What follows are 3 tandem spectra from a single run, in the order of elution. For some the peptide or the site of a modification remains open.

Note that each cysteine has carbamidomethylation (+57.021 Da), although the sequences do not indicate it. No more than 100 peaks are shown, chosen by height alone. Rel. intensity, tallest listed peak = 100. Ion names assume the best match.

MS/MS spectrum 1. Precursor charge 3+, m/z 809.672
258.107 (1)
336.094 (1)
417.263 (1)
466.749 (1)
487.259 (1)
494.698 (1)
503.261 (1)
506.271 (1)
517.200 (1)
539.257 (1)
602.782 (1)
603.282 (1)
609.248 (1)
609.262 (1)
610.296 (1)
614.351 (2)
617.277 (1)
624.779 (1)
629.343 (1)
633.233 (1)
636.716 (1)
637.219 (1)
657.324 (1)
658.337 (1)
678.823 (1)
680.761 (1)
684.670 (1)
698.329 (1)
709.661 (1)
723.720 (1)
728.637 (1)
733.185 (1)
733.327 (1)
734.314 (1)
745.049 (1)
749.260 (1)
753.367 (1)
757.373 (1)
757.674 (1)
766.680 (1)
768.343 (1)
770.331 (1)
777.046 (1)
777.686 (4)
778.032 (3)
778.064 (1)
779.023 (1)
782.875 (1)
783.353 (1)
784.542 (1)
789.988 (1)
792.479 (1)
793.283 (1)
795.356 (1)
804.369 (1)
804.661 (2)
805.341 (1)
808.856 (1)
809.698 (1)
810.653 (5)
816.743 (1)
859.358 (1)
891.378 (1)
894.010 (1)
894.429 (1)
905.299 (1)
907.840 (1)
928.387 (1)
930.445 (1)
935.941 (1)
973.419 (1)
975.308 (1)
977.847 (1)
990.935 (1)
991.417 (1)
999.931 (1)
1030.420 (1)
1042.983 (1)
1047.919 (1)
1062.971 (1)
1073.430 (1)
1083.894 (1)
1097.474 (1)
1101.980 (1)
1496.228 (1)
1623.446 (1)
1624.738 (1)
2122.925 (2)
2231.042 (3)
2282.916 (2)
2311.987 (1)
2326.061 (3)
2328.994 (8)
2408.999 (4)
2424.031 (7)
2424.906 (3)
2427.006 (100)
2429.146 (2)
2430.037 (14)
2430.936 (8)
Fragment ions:
614.35  y6
795.36  y7
680.76  y12++
657.32  b5
930.45  b7
602.78  b9++
1047.92  b17++
1030.42  y18-H3PO4++
753.37  b6-NH3
2427.01  precursor
603.28  b9++ isotope
Proposed peptides: {"IREEELCHHS[Phospho]SSST[Phospho]PLAADK": "10%", "IREEELCHHSS[Phospho]SST[Phospho]PLAADK": "10%", "IREEELCHHSSS[Phospho]ST[Phospho]PLAADK": "10%", "IREEELCHHSSSS[Phospho]T[Phospho]PLAADK": "5%"}

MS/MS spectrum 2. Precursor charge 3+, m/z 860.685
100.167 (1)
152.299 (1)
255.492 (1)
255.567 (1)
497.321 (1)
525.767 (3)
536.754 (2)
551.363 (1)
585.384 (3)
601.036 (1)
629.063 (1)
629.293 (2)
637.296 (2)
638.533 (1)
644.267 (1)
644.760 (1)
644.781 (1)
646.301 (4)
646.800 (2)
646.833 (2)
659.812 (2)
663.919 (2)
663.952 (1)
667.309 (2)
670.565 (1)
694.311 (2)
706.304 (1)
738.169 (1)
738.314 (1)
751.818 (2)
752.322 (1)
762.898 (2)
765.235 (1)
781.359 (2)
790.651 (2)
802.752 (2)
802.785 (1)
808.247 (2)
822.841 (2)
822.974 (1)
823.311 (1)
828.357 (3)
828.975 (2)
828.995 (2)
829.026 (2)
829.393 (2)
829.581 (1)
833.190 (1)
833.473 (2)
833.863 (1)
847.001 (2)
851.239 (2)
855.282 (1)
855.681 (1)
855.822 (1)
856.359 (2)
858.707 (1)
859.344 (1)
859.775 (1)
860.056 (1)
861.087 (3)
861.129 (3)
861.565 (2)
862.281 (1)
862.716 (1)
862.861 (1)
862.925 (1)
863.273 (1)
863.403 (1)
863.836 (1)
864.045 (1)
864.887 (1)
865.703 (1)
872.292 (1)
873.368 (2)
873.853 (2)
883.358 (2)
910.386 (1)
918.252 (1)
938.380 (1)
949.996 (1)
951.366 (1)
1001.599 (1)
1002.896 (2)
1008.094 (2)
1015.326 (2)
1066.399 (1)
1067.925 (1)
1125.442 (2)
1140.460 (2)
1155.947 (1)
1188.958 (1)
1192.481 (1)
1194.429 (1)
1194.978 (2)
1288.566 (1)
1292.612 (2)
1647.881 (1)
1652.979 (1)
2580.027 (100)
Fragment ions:
706.30  y6
1194.43  y10
1015.33  y17++
1155.95  y20++
551.36  b5
629.29  b11++
873.37  b15++
1188.96  b20++
Proposed peptides: {"RLPALS[Phospho]HSEGEEDEDEEEDEGK": "30%", "RLPALSHS[Phospho]EGEEDEDEEEDEGK": "30%"}

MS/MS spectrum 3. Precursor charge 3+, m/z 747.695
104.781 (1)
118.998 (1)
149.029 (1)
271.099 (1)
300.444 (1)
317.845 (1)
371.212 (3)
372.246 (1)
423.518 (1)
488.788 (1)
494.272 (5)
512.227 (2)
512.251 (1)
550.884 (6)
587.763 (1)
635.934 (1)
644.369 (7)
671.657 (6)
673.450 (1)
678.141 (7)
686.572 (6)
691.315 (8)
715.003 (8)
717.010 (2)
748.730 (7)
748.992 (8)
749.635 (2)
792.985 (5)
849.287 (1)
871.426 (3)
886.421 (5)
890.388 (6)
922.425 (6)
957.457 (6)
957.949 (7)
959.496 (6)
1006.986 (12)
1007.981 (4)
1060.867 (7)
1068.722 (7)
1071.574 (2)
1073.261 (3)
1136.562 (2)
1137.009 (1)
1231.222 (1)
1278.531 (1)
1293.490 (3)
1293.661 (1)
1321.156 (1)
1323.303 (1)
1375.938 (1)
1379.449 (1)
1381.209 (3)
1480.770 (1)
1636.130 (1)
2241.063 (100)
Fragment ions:
644.37  y5
886.42  y15++
957.46  y17++
1006.99  y18++
671.66  y18+++
691.32  b13++
1071.57  b11-H3PO4
871.43  b17-H3PO4++
2241.06  precursor
Proposed peptides: {"VEVAAPAHRGT[Phospho]PDTDLEVQR": "80%", "VEVAAPAHRGTPDT[Phospho]DLEVQR": "10%"}

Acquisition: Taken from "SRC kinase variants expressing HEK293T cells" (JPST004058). Sample: Homo sapiens. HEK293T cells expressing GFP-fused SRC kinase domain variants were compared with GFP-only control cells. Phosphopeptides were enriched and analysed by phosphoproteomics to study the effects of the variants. Sample conditions: strain: HEK293T; material: cell lysate; extract: TiO2 phosphopeptide enrichment; genotype: GFP only (control). Proteins were proteolysed with trypsin.